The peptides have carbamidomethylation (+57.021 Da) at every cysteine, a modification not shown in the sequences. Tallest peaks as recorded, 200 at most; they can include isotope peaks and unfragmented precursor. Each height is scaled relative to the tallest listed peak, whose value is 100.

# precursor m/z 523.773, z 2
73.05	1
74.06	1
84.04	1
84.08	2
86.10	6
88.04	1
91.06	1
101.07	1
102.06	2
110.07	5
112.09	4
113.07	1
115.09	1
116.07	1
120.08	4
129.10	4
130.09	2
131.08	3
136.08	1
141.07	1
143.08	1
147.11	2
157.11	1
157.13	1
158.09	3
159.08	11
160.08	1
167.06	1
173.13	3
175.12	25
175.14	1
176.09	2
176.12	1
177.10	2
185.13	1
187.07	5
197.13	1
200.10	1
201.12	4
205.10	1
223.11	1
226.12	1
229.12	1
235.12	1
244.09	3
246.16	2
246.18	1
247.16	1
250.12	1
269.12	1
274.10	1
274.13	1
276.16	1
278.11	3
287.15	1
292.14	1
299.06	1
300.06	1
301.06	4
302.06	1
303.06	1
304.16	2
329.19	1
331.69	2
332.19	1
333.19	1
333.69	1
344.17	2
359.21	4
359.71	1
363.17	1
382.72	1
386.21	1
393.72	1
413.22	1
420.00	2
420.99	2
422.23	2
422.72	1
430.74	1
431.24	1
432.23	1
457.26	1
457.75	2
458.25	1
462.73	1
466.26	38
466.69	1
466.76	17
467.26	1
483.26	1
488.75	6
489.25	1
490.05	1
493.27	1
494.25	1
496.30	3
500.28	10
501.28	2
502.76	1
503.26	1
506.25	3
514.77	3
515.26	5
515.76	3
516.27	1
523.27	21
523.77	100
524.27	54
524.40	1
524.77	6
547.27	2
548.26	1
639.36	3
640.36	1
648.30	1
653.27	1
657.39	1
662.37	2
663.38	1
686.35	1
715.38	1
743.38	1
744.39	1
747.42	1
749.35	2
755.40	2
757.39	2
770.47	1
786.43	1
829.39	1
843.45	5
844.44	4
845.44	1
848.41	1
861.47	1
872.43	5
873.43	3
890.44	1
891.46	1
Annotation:
m/z 175.12: y1 +R
m/z 304.16: y2 +E
m/z 500.28: y4 +PV
m/z 430.74: y7^2 +GFR
m/z 466.26: y8^2 +A
m/z 187.07: b2 +DA
m/z 244.09: b3 +G
m/z 547.27: b5 +FR
m/z 274.13: b5^2
m/z 743.38: b7 +PV
m/z 872.43: b8 +E
m/z 157.11: y1-H2O
m/z 158.09: y1-NH3
m/z 483.26: y4-NH3
m/z 639.36: y5-NH3
m/z 786.43: y6-NH3
m/z 393.72: y6-NH3^2
m/z 843.45: y7-NH3
m/z 422.23: y7-NH3^2
m/z 457.26: y8-H2O^2
m/z 457.75: y8-NH3^2
m/z 88.04: a1
m/z 159.08: a2
m/z 844.44: a8
m/z 514.77: precursor-H2O^2
m/z 515.26: precursor-NH3^2
m/z 523.77: precursor^2
m/z 177.10: internal-GF-CO
m/z 197.13: internal-PV
m/z 201.12: internal-VE-CO
m/z 205.10: internal-GF
m/z 229.12: internal-VE
m/z 432.23: internal-AGFR
m/z 84.04: Imm-E-H2O
m/z 102.06: Imm-E
m/z 112.09: Imm-R-NH3
m/z 120.08: Imm-F
m/z 160.08: a2 isotope
m/z 176.12: y1 isotope
m/z 458.25: y8-NH3^2 isotope
m/z 466.76: y8^2 isotope
m/z 501.28: y4 isotope
m/z 515.76: precursor-NH3^2 isotope
m/z 516.27: precursor-NH3^2 2nd isotope
m/z 524.27: precursor^2 isotope
m/z 524.77: precursor^2 2nd isotope
m/z 640.36: y5-NH3 isotope
m/z 845.44: a8 isotope
m/z 873.43: b8 isotope
Sequences that fit:
- DAGFRPVER (99%)
PTMs: none | Chemical formula: C45H71N15O14 | Theoretical neutral mass: 1045.5305 Da | Matched intensity: 71% | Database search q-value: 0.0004 | Observed mass: 1045.531 Da | Order taken from the database: F4-R5, P6-V7

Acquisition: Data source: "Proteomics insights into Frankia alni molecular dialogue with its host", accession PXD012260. The sample comes from Frankia alni ACN14a. For digestion, trypsin was used. The mass spectrometer was Q Exactive.